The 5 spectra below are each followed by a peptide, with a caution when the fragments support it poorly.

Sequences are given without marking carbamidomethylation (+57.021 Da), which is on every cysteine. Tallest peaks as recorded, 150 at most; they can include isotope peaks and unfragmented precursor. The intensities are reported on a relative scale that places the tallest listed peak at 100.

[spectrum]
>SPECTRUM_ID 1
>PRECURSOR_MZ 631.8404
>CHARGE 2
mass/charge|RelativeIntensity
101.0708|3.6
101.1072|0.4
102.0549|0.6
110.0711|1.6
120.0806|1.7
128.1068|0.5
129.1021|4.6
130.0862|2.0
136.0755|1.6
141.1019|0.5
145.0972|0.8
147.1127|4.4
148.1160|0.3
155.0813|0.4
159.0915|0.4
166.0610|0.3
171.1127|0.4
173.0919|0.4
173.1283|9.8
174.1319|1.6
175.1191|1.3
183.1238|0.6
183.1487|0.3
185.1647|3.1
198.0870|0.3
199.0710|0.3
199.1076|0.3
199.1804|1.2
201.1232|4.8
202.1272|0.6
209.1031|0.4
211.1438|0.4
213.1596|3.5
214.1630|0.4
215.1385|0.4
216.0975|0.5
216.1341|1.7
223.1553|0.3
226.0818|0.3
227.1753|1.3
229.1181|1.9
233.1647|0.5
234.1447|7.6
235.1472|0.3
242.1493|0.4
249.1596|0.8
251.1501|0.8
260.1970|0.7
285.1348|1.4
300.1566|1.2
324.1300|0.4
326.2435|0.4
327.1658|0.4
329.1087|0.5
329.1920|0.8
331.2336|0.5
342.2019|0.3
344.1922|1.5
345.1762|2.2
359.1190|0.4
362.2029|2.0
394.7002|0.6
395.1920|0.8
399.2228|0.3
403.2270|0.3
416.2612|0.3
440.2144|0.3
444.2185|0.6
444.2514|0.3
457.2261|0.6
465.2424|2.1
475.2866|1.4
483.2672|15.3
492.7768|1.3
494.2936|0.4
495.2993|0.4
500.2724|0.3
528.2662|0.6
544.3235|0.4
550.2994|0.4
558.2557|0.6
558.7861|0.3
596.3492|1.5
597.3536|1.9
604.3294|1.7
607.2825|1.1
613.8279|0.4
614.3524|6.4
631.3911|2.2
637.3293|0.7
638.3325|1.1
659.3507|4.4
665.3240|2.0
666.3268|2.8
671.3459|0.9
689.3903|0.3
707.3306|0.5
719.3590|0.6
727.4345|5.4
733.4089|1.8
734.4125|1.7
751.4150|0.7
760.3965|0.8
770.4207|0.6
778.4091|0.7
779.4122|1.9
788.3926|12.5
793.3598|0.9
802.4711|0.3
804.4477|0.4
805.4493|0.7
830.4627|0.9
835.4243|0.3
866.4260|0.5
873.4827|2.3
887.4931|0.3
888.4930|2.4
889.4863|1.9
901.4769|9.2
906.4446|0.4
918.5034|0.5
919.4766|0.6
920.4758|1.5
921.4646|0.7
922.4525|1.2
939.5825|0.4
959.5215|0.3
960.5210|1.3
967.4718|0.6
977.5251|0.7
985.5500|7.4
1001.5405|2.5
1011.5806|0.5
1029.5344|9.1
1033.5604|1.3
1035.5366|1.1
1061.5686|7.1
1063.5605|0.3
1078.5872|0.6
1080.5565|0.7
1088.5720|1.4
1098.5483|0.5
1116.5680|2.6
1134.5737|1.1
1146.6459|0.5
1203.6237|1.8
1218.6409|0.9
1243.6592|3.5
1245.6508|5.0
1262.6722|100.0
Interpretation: [+26.0157]-RLTFDEIQSK - more likely than not, 65%
Peaks accounted for: imm(Q) = 101.0708, imm(K) = 101.1072, imm(E) = 102.0549, imm(F) = 120.0806, y1-H2O = 129.1021, y1-NH3 = 130.0862, y1 = 147.1127, y1 M+1 = 148.1160, b1 = 183.1238, y2-H2O = 216.1341, y2 = 234.1447, y2 M+1 = 235.1472, y3-H2O = 344.1922, y3-NH3 = 345.1762, y3 = 362.2029, b6++ = 394.7002, y4 = 475.2866, b4 = 544.3235, b9++ = 558.7861, y5 = 604.3294, b5 = 659.3507, y6 = 719.3590, a6 = 760.3965, b6 = 788.3926, y7 = 866.4260, a7 = 873.4827, b7 = 901.4769, y8 = 967.4718, a8 = 1001.5405, b8 = 1029.5344, y9 = 1080.5565, a9 = 1088.5720, b9-H2O = 1098.5483, b9 = 1116.5680, precursor = 1262.6722

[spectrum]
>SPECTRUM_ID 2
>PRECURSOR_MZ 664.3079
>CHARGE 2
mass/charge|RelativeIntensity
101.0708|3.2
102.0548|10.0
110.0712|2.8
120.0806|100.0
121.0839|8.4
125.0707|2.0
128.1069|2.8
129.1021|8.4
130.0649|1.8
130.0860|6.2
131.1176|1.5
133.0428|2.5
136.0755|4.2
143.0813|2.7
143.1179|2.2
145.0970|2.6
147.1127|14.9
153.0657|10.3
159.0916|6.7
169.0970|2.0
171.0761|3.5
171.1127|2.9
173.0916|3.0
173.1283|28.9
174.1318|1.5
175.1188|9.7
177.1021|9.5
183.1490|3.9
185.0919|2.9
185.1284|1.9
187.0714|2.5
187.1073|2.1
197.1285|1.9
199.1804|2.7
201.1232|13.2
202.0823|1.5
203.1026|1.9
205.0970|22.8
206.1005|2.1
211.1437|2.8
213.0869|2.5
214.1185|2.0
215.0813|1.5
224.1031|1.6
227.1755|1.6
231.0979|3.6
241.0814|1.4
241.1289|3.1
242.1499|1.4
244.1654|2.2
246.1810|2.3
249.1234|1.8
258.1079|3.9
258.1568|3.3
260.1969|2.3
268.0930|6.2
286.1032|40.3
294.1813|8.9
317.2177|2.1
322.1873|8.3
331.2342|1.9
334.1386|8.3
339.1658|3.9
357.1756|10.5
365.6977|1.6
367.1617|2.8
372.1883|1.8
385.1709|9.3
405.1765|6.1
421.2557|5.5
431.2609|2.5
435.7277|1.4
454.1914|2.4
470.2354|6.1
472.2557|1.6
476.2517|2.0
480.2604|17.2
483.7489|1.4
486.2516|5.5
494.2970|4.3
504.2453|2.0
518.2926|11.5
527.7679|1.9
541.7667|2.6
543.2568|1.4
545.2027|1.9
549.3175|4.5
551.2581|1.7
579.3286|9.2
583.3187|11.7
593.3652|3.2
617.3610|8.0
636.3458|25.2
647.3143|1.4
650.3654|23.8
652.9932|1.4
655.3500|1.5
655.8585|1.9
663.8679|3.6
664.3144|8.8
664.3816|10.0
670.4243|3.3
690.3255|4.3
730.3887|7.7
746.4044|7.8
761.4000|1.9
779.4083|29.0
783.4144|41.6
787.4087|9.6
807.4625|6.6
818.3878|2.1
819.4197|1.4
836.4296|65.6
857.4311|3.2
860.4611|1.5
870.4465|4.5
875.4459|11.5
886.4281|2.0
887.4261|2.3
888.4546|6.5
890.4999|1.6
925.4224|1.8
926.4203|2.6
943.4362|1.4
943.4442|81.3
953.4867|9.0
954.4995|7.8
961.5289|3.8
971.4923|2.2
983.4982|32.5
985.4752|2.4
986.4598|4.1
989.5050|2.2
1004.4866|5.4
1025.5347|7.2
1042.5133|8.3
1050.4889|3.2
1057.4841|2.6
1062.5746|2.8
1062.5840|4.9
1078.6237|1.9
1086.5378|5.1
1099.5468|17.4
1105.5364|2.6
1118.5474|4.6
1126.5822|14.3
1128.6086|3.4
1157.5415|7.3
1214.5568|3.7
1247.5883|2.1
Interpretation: [+42.0106]-AGDVCFSQVFR - more likely than not, 80%
Peaks accounted for: imm(Q) = 101.0708, imm(F) = 120.0806, imm(F) M+1 = 121.0839, imm(C(cam)) = 133.0428, a2 = 143.0813, b2-H2O = 153.0657, b2 = 171.0761, y1 = 175.1188, a3 = 258.1079, b3-H2O = 268.0930, b3 = 286.1032, y2 = 322.1873, a4 = 357.1756, b4-H2O = 367.1617, b4 = 385.1709, y3 = 421.2557, b5 = 545.2027, y4 = 549.3175, y5 = 636.3458, y6 = 783.4144, y7-NH3 = 926.4203, y7 = 943.4442, y8 = 1042.5133, y9 = 1157.5415, y10 = 1214.5568

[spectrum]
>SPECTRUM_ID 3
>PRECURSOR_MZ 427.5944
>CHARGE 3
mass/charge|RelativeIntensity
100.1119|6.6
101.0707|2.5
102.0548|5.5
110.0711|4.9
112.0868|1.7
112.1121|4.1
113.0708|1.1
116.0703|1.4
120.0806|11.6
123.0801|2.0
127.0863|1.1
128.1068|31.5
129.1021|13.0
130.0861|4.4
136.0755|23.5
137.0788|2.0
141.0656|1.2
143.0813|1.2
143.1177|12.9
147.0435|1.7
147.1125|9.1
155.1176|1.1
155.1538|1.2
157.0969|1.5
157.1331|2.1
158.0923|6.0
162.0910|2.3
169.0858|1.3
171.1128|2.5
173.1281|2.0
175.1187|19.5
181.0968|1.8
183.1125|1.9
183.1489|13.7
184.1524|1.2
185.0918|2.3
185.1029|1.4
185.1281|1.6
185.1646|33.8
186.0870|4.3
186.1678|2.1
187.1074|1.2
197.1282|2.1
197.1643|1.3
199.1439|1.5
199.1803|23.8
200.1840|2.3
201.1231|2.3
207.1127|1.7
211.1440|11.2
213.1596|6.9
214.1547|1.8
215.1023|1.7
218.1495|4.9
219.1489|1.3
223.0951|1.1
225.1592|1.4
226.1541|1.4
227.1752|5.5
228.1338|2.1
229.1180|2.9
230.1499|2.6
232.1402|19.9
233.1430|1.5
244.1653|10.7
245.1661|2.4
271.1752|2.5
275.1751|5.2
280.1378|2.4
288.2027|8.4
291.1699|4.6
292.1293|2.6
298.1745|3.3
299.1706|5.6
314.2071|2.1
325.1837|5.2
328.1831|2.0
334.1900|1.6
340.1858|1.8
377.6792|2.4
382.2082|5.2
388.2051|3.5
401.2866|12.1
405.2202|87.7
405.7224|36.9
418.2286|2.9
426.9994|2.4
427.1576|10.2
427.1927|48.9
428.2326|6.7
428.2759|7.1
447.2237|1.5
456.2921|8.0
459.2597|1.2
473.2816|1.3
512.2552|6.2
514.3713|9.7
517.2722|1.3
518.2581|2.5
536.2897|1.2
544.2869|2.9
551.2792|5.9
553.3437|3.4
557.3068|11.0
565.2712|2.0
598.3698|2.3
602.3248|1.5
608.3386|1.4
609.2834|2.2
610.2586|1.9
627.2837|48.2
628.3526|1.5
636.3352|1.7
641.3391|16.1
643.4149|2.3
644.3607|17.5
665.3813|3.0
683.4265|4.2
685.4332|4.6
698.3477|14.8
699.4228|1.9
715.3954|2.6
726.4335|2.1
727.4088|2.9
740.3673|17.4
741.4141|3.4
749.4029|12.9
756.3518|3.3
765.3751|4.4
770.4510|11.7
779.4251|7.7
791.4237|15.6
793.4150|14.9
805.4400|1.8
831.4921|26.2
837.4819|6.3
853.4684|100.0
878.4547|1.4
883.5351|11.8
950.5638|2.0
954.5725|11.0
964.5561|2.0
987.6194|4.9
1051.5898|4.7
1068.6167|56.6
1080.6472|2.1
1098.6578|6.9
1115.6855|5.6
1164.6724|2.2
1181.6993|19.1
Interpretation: VINALAK[+14.0157]PIDGR - highly likely, 85%
Molecular formula: C57H101N17O16
Calculated mass: 1279.7612 Da
Bond coverage: 8 of 11
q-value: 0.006
Stretches of unproven order: A6-K7, P8-D10
Peaks accounted for: imm(R-NH3) = 112.0868, y1-NH3 = 158.0923, y1 = 175.1187, a2 = 185.1646, a2 M+1 = 186.1678, b2 = 213.1596, y2 = 232.1402, y2 M+1 = 233.1430, INA internal = 299.1706, y5 = 557.3068, y7 = 770.4510, y8 = 883.5351, y9 = 954.5725, y10-NH3 = 1051.5898, y10 = 1068.6167, y11-NH3 = 1164.6724, y11 = 1181.6993

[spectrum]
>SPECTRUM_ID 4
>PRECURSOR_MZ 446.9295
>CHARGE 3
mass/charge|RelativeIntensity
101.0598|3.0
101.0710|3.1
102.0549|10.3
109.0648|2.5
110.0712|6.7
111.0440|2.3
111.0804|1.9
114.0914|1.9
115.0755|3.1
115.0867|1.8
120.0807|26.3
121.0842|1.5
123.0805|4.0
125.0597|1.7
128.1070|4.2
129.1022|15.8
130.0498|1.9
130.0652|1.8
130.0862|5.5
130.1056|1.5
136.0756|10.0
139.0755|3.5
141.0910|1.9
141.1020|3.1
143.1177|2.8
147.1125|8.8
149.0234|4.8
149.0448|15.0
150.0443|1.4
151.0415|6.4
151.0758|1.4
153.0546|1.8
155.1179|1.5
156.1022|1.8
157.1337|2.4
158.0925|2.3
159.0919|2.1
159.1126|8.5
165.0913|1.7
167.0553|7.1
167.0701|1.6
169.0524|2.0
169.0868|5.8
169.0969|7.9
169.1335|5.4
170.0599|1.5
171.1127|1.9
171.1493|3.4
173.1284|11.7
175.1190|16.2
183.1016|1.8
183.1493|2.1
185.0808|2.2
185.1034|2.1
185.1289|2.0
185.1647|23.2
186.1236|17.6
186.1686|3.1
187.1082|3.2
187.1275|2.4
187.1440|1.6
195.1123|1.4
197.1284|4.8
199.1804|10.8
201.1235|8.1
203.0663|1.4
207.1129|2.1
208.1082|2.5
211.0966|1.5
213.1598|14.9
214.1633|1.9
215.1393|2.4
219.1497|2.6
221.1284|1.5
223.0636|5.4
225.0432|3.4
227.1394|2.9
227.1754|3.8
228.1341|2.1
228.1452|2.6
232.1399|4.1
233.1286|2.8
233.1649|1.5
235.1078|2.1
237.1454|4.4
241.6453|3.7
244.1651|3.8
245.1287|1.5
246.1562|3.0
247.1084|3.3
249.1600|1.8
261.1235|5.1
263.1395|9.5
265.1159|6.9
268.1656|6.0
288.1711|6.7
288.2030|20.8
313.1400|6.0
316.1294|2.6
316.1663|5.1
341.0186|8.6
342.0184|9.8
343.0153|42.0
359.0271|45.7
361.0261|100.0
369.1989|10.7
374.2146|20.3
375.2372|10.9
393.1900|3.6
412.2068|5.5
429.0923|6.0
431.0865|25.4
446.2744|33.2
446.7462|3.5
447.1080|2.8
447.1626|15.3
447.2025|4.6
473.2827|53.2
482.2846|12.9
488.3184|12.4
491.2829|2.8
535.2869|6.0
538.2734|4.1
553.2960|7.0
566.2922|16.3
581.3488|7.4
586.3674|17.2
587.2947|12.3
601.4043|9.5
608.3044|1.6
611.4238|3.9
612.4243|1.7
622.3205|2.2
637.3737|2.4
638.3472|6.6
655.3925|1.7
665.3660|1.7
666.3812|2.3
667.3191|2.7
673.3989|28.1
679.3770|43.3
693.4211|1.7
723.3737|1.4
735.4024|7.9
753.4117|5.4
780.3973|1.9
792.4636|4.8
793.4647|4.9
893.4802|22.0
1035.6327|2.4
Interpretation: [+42.0106]-DKPVALSIVQAR - more likely than not, 70%
Peaks accounted for: imm(Q) = 101.0710, a1 = 130.0498, y1-NH3 = 158.0925, y1 = 175.1190, y2-H2O = 228.1452, y4++ = 237.1454, y2 = 246.1562, y3 = 374.2146, y4 = 473.2827, b5-H2O = 535.2869, b5 = 553.2960, y5 = 586.3674, y6-H2O = 655.3925, b6 = 666.3812, y6 = 673.3989, b7-H2O = 735.4024, b7 = 753.4117, y10-H2O = 1035.6327

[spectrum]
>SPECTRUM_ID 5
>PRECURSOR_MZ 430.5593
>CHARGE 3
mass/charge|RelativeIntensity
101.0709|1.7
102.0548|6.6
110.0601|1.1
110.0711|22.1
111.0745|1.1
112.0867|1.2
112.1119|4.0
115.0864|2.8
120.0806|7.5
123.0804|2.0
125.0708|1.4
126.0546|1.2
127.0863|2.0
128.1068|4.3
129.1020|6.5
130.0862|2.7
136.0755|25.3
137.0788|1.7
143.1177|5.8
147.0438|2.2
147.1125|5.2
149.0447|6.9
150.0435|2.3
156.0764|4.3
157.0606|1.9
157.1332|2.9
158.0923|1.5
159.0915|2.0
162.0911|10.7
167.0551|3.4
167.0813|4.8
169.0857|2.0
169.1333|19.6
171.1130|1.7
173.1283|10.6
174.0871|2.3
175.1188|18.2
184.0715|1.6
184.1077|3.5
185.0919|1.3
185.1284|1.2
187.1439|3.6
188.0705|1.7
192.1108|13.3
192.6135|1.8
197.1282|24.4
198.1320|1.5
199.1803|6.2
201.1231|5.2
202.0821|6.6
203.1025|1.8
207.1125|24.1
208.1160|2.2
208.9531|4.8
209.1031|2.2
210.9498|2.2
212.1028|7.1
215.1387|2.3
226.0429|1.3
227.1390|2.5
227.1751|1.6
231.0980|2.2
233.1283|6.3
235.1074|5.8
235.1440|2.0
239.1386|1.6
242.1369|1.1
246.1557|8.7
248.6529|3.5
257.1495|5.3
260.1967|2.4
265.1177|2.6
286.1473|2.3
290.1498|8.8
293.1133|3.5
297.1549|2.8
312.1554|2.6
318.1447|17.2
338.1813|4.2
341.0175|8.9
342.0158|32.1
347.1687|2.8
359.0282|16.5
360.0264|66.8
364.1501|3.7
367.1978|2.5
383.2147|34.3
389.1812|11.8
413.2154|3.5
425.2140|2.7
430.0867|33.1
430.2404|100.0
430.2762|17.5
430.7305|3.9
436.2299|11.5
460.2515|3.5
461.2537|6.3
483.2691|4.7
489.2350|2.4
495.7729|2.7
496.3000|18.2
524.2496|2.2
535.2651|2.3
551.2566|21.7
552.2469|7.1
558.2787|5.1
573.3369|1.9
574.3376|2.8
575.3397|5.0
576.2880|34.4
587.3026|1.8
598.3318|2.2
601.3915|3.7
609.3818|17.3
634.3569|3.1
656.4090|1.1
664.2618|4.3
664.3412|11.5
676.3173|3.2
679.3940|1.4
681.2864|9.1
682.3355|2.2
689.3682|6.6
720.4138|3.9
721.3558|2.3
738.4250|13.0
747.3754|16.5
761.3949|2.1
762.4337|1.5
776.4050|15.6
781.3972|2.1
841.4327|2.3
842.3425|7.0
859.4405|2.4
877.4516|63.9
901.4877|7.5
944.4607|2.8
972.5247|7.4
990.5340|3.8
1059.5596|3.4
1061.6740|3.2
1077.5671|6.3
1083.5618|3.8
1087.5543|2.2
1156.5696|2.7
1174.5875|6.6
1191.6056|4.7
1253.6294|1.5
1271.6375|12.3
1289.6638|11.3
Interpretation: [+26.0157]-YQAYELIHAR - highly likely, 90%
Calculated mass: 1288.6564 Da
Bond coverage: 8 of 9
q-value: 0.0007
Stretches of unproven order: Y1-Q2
Peaks accounted for: imm(Q) = 101.0709, imm(E) = 102.0548, imm(H) = 110.0711, imm(H) M+1 = 111.0745, imm(R-NH3) = 112.0867, imm(Y) = 136.0755, imm(Y) M+1 = 137.0788, y1-NH3 = 158.0923, a1 = 162.0911, y1 = 175.1188, y3++ = 192.1108, y3++ M+1 = 192.6135, y2 = 246.1557, y4++ = 248.6529, a2 = 290.1498, b2 = 318.1447, AYE internal = 364.1501, y3 = 383.2147, b3 = 389.1812, y4 = 496.3000, a4 = 524.2496, b4 = 552.2469, b9++ = 558.2787, y5 = 609.3818, b5-NH3 = 664.2618, b5 = 681.2864, y6-H2O = 720.4138, y6 = 738.4250, y7 = 901.4877, y8 = 972.5247, y9-NH3 = 1083.5618, precursor = 1289.6638

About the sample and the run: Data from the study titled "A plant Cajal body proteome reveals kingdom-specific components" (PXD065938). The sample was prepared from Nicotiana benthamiana. For digestion, trypsin was used. Multiply charged fragments may be listed at their singly charged m/z, since the data were charge-deconvoluted.